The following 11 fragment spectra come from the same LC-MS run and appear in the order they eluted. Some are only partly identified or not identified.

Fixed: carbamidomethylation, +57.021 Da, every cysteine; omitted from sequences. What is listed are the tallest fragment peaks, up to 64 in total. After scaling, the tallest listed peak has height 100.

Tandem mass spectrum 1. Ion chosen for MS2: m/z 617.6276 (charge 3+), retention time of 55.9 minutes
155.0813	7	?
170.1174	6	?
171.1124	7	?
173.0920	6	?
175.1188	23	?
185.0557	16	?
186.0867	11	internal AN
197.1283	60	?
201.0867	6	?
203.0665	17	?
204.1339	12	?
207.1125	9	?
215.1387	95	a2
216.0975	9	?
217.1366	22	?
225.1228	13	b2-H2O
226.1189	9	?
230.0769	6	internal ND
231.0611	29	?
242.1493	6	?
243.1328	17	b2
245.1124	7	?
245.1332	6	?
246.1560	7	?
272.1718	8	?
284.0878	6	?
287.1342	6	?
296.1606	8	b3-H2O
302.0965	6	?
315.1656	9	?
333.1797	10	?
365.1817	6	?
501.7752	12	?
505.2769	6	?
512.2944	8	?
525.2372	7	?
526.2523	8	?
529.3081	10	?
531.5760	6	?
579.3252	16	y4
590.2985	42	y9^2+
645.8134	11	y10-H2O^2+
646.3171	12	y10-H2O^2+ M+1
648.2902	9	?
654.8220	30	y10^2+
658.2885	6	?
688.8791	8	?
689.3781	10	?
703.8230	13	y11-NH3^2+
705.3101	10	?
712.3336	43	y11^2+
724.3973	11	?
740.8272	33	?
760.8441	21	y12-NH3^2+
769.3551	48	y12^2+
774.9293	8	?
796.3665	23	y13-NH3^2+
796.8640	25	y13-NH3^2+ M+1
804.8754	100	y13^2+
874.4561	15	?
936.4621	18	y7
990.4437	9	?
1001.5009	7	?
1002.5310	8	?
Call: EIANDESRPMEERFK
Est. probability: 0.99
Calculated mass: 1849.8629 Da | Error: -1.0 ppm | Species: Ruegeria pomeroyi

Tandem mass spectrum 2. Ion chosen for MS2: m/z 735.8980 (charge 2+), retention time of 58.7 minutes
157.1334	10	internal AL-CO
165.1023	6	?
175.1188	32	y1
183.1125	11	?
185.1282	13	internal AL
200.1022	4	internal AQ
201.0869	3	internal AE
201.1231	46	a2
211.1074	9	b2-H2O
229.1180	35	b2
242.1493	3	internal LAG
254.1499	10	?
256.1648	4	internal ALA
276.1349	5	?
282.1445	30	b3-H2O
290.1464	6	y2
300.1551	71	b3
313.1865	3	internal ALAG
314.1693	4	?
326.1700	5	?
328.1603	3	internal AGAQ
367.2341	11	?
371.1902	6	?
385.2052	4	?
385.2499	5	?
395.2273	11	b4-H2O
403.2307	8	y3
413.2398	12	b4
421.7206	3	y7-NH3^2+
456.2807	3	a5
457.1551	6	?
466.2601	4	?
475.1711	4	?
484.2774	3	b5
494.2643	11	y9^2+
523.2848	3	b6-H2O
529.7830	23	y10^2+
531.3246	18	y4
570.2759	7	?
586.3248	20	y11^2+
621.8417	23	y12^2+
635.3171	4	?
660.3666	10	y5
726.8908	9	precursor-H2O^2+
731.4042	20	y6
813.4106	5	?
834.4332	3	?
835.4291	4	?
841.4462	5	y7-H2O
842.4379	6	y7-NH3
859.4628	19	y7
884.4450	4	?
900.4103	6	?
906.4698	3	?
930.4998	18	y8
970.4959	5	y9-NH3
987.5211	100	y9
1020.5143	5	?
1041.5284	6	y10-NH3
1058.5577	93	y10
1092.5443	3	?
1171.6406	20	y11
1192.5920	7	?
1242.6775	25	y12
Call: EVALAGAQAEKLDR
Est. probability: 0.99
Calculated mass: 1469.7838 Da | Error: -1.6 ppm | Species: Ruegeria pomeroyi

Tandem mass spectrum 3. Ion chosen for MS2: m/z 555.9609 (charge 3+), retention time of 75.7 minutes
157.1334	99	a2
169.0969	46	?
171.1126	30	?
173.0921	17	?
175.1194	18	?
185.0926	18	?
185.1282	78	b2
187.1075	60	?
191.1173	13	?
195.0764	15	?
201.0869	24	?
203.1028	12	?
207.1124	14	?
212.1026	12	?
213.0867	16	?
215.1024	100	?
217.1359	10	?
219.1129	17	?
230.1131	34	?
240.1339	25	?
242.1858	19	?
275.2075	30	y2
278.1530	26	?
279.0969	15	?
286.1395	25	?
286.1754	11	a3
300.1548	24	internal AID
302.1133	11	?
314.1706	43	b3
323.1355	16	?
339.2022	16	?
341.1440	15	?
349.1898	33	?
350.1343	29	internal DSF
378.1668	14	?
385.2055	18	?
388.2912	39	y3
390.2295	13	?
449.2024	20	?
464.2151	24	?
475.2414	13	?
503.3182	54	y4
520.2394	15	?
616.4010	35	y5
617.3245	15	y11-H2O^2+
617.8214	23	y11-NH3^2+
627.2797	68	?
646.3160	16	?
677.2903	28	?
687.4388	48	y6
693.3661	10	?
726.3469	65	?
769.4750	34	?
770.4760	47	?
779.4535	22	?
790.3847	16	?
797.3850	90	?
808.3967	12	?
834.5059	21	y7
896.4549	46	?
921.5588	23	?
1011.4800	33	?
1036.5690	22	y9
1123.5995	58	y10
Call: LAETQSDSFAIDLKK
Est. probability: 0.99
Calculated mass: 1664.8621 Da | Error: -0.7 ppm | Species: Ruegeria pomeroyi
Looks chimeric with: VDVAVYDAMK, charge 2, m/z 555.78; its peaks: b2 215.1024, y2 278.1530, y3 349.1898, b4 385.2055, y4 464.2151, y5 627.2797, y6 726.3469, y7 797.3850, y8 896.4549, y9 1011.4800

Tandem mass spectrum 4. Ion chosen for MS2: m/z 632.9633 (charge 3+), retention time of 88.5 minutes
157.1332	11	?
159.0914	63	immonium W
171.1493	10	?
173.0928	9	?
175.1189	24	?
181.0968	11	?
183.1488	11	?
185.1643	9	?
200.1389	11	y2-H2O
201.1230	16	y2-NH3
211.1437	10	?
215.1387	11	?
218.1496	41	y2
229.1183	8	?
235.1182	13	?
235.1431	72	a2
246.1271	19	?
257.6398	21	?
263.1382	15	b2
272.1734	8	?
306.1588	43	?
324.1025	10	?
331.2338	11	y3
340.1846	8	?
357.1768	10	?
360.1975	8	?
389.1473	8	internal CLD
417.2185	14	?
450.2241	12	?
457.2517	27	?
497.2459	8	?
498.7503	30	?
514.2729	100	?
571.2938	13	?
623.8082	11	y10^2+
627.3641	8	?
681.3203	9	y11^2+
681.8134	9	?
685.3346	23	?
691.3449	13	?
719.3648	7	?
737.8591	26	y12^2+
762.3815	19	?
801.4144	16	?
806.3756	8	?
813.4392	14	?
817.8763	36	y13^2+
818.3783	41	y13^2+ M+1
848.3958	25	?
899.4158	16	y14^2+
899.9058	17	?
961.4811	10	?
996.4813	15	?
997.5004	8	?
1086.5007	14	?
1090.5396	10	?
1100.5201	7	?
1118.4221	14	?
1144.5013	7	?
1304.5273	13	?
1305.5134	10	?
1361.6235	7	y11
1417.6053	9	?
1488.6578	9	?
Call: VYCLDEAERDEWLAK
Est. probability: 0.99
Calculated mass: 1895.8724 Da | Error: -2.3 ppm | Species: Ruegeria pomeroyi

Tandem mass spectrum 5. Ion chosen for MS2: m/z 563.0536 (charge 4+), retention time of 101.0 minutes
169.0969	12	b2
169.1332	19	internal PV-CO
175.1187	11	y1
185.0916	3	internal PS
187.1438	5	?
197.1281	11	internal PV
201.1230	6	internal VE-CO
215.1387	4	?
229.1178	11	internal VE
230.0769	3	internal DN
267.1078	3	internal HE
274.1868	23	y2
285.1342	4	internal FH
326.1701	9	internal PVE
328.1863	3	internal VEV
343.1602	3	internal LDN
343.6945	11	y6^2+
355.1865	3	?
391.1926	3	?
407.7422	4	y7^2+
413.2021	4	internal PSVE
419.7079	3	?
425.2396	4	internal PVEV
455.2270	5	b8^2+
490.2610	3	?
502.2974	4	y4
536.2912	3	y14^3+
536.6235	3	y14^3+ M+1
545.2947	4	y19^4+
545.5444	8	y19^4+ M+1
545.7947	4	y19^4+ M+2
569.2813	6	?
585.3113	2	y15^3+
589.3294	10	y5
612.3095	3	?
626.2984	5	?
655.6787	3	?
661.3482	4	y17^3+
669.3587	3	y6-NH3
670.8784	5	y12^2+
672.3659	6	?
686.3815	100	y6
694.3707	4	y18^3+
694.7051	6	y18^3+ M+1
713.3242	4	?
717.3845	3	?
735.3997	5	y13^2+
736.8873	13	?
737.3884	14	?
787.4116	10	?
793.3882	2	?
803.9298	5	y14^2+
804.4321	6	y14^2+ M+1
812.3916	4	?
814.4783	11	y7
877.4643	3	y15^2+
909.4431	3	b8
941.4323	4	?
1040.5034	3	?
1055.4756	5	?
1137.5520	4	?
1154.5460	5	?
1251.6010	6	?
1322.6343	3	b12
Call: APVEVFHEALDNIKPSVEVR
Est. probability: 0.99
Calculated mass: 2248.1852 Da | Error: +0.1 ppm | Species: Ruegeria pomeroyi

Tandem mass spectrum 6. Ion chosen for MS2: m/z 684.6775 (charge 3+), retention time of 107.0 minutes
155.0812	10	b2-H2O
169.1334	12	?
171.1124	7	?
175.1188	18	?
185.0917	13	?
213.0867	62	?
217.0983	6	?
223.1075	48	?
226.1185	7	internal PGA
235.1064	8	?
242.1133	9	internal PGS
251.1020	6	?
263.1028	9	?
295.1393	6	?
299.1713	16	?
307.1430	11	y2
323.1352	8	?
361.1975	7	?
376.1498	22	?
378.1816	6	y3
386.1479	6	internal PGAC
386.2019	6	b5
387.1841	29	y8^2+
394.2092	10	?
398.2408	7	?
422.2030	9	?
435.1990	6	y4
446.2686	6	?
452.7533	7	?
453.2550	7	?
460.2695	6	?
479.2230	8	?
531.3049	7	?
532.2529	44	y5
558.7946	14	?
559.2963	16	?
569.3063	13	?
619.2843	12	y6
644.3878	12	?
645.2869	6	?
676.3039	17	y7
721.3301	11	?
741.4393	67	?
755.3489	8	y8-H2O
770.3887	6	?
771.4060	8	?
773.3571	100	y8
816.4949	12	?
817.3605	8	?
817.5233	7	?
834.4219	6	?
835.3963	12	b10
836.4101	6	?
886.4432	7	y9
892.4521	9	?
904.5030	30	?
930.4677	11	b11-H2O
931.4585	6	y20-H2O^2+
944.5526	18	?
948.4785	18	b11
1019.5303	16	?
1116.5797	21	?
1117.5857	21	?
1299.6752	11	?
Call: ATGGVAGGTYLFALPGSPGACK
Est. probability: 0.99
Calculated mass: 2051.0146 Da | Error: -1.9 ppm | Species: Ruegeria pomeroyi

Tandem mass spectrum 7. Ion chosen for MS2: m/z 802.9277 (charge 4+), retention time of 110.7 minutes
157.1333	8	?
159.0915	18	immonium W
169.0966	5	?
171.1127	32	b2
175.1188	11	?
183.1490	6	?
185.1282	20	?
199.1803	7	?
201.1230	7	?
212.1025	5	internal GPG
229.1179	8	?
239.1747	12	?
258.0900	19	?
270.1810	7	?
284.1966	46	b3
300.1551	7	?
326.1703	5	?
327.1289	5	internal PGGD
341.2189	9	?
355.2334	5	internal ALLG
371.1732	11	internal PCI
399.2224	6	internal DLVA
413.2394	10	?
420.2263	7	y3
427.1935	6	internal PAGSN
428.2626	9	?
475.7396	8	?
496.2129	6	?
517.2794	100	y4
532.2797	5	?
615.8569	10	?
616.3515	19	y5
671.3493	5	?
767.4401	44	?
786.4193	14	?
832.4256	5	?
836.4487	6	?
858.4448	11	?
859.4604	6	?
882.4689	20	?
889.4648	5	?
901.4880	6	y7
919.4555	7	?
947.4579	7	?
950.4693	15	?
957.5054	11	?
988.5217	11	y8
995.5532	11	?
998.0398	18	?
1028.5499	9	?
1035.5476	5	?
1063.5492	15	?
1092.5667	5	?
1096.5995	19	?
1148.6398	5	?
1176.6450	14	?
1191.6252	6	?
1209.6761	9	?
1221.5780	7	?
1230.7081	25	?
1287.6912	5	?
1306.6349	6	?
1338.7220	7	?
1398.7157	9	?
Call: VALLGPGGDLVATHHAATLPAGSNSVWVPCIK
Est. probability: 0.60

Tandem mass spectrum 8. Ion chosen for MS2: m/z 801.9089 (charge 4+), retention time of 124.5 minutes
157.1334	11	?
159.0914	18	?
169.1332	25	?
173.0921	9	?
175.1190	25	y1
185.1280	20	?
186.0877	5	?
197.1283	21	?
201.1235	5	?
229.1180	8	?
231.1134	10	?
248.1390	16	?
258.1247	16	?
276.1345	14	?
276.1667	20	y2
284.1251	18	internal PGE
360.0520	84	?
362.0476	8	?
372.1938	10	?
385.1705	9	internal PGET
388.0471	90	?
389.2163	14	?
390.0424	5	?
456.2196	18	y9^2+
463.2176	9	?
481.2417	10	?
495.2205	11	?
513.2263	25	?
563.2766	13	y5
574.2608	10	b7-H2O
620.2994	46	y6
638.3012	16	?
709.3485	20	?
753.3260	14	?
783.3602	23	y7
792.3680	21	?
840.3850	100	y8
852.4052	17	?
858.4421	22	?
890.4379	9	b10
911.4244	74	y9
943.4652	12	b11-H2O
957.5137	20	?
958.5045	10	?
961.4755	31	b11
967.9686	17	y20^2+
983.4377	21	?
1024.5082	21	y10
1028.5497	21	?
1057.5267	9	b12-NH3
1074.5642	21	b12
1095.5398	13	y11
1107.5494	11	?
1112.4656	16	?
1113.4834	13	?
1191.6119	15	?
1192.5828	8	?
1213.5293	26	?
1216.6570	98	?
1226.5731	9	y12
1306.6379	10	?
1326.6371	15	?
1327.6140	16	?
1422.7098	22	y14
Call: ASGFTGAIGQALPVPGETGAPVMALAGYGSAETR
Est. probability: 0.90
Calculated mass: 3203.5921 Da | Error: +4.5 ppm | Species: Ruegeria pomeroyi

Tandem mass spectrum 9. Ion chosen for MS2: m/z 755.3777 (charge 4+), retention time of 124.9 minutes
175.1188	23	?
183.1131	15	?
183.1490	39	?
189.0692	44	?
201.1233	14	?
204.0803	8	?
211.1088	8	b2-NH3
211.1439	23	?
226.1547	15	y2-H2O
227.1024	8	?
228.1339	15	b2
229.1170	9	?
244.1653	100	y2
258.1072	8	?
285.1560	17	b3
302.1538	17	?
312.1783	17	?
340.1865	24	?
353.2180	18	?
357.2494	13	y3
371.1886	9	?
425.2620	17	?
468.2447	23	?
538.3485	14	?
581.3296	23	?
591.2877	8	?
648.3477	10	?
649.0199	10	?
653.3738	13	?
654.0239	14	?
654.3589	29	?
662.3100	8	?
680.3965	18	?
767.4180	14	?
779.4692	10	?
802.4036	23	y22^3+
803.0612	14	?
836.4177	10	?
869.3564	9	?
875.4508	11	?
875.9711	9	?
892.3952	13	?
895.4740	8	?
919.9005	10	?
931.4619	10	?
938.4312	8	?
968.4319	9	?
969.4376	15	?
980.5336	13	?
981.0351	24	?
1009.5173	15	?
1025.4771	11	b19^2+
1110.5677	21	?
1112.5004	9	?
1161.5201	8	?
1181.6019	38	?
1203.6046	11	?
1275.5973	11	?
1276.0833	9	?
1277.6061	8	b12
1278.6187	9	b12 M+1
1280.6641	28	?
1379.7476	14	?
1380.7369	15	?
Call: INGLDTPWGHADAEAVRDMDADVVLLPK
Est. probability: 0.90
Calculated mass: 3017.4917 Da | Error: -3.3 ppm | Species: Ruegeria pomeroyi
Looks chimeric with: MGLPIEQLVVATNQNDILHR, charge 3, m/z 754.41; its peaks: y1 175.1188, b2 189.0692, b3 302.1538, y2 312.1783, y3 425.2620, y4 538.3485, y5 653.3738, y6 767.4180, y7 895.4740, y8 1009.5173, y9 1110.5677, y10 1181.6019, y11 1280.6641, y12 1379.7476

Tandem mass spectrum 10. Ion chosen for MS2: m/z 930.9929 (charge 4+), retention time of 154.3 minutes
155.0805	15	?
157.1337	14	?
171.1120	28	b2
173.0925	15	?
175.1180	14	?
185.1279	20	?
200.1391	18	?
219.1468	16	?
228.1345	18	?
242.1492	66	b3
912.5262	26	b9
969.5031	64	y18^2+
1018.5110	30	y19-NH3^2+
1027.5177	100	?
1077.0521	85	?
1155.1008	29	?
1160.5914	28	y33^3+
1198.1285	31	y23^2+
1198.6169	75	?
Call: VAALLDVMVLSDVSGVVDGSTFERPIYAGNAVQTVK
Est. probability: 0.60

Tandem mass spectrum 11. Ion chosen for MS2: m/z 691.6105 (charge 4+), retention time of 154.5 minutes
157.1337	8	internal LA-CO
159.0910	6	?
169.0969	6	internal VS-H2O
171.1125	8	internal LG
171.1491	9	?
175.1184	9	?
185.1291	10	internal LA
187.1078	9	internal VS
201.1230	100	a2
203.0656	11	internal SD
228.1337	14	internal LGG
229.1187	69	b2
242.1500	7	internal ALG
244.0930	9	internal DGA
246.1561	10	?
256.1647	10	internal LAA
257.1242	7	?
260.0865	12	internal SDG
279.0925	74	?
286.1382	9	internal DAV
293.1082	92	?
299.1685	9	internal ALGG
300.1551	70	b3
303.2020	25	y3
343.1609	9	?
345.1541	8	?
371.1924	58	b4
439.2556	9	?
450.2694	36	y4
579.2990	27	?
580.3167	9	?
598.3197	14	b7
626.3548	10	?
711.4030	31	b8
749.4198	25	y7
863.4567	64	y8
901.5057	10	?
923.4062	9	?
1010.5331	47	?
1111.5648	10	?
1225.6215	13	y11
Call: DLAALGGILDAVVSDGANTFNGLEFGVK
Est. probability: 0.90
Calculated mass: 2762.4127 Da | Error: +0.1 ppm | Species: Ruegeria pomeroyi

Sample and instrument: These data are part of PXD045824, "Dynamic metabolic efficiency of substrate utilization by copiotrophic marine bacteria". The study covers Alteromonas macleodii and Ruegeria pomeroyi DSS-3. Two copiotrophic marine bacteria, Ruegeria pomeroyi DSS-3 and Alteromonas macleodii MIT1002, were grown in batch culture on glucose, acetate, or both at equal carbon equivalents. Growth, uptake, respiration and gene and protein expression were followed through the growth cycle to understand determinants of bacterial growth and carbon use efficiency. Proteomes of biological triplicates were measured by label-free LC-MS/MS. Sample conditions: strain: DSS-3; material: cells; medium: acetate. For digestion, trypsin was used. The instrument used was Orbitrap Fusion.